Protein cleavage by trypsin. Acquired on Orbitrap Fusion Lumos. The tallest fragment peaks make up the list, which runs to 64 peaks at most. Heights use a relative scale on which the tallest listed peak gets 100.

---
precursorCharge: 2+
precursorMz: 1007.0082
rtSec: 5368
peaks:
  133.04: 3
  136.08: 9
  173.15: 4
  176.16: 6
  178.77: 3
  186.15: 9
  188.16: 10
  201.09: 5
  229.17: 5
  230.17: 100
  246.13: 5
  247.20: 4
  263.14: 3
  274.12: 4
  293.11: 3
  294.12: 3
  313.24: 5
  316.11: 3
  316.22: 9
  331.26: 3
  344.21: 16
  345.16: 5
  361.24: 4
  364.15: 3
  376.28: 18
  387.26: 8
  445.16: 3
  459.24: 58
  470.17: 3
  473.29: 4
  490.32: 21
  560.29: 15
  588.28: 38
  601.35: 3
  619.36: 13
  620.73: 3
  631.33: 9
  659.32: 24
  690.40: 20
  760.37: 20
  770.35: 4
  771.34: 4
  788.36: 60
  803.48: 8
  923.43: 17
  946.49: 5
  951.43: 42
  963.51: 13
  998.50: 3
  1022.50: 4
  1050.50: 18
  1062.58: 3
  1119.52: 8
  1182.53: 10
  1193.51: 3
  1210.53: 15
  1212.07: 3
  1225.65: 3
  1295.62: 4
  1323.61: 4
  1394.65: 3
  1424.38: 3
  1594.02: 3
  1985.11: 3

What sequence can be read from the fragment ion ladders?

The 2+ precursor ion, m/z 1007.0082, has neutral mass 2012.002 Da.

We read the y series from the C-terminus, starting from water plus a proton (19.018):
y1 376.28: +357.26 = K(+229.16)
y2 490.32: +114.04 = N
y3 619.36: +129.04 = E
y4 690.40: +71.04 = A
y5 803.48: +113.08 = L/I
y6 963.51: +160.03 = C(+57.02)
y7 1062.58: +99.07 = V
y8 1225.65: +163.07 = Y
The gap from the last y ion to the whole peptide (MH+) is 787.36, which corresponds to an unassigned stretch

Reading from the N-terminal end, the b series starts at a proton (1.007):
b1 344.21: +343.20 = N with the terminal +229.16
b2 459.24: +115.03 = D
b3 588.28: +129.04 = E
b4 659.32: +71.04 = A
b5 788.36: +129.04 = E
b6 951.43: +163.07 = Y
b7 1050.50: +99.07 = V
b8 1210.53: +160.03 = C(+57.02)
b9 1323.61: +113.08 = L/I
b10 1394.65: +71.04 = A
Last b ion to whole peptide (MH+, less water): 600.35 = an unassigned stretch

The matched peptide reads [+229.1629]-NDEAEYVC[+57.0215]IAENK[+229.1629] and has a calculated mass of 2011.993 Da. Caveat: nothing in these steps tells L from I.

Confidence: almost certain, 99%
Peak annotations:
| m/z | ion |
|---|---|
| 133.04 | immonium C(cam) |
| 136.08 | immonium Y |
| 201.09 | int EA |
| 230.17 | tag ion |
| 246.13 | int C[+57.0215]I-CO |
| 263.14 | int YV |
| 274.12 | int C[+57.0215]I |
| 293.11 | int EY |
| 316.11 | int DEA |
| 316.22 | a1 |
| 344.21 | b1 |
| 345.16 | int C[+57.0215]IA |
| 364.15 | int AEY |
| 376.28 | y1 |
| 445.16 | int DEAE |
| 459.24 | b2 |
| 473.29 | y2-NH3 |
| 490.32 | y2 |
| 560.29 | a3 |
| 588.28 | b3 |
| 601.35 | y3-H2O |
| 619.36 | y3 |
| 631.33 | a4 |
| 659.32 | b4 |
| 690.40 | y4 |
| 760.37 | a5 |
| 770.35 | b5-H2O |
| 771.34 | b5-NH3 |
| 788.36 | b5 |
| 803.48 | y5 |
| 923.43 | a6 |
| 946.49 | y6-NH3 |
| 951.43 | b6 |
| 963.51 | y6 |
| 998.50 | precursor-NH3++ |
| 1022.50 | a7 |
| 1050.50 | b7 |
| 1062.58 | y7 |
| 1182.53 | a8 |
| 1193.51 | b8-NH3 |
| 1210.53 | b8 |
| 1225.65 | y8 |
| 1295.62 | a9 |
| 1323.61 | b9 |
| 1394.65 | b10 |